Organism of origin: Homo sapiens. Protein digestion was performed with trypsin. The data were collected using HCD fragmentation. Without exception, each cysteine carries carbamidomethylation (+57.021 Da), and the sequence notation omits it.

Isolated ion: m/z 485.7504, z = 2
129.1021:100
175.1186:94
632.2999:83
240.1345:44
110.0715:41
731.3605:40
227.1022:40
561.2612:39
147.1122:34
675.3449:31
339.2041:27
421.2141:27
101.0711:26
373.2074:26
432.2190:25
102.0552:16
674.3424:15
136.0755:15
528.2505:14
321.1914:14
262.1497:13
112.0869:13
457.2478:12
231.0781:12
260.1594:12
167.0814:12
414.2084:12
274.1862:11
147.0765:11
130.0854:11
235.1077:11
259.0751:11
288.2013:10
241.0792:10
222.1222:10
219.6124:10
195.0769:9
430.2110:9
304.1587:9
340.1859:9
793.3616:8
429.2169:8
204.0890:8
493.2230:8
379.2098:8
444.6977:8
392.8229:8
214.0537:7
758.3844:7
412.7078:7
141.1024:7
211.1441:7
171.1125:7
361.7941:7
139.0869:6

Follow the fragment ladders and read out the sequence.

From precursor m/z 485.7504 and charge 2+, the neutral mass comes to 969.486 Da.

y series (read from the C-terminus; start 19.018, water plus a proton):
y1 175.1186: +156.1008 = R
y2 304.1587: +129.0401 = E
y3 432.2190: +128.0603 = Q
y4 561.2612: +129.0422 = E
y5 632.2999: +71.0387 = A
y6 731.3605: +99.0606 = V
MH+ minus the last y ion: 239.13 = an unread stretch

b fragments, read from the N-terminus, starting with one proton (1.007):
b(n) 240.1345: +239.1272 = an unread stretch
b(n) 339.2041: +99.0696 = V

Putting the steps together: [239.1272]VAEQER. This is not a full sequence.

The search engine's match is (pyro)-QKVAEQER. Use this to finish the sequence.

(pyro)-QK weighs 239.127, for the gap of 239.1272.
Calculated mass 969.488 Da; observed 969.486 Da.

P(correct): 0.99
Fragment ions: 175.1186 [y1], 304.1587 [y2], 432.2190 [y3], 561.2612 [y4], 632.2999 [y5], 731.3605 [y6], 240.1345 [b2], 339.2041 [b3], 414.2084 [y3-H2O], 222.1222 [b2-H2O], 321.1914 [b3-H2O], 101.0711 [Q immonium], 102.0552 [E immonium], 112.0869 [R-NH3 immonium]